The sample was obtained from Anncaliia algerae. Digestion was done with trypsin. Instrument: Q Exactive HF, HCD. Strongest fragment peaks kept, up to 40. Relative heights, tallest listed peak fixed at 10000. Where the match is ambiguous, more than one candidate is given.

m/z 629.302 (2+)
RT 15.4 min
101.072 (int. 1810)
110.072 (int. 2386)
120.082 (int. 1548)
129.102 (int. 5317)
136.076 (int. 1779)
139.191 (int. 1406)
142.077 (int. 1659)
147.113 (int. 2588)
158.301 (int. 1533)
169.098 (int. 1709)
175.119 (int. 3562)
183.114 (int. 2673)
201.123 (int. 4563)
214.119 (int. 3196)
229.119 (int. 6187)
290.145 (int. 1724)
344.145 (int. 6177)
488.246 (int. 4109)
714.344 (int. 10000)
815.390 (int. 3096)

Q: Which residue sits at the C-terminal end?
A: Arginine, symbol R.

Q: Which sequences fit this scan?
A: VEDVTPEPTDR (confident, 99%)

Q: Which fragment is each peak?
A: 175.12 = y1, 201.12 = a2, 229.12 = b2, 290.15 = y2, 344.15 = b3, 488.25 = y4, 714.34 = y6, 815.39 = y7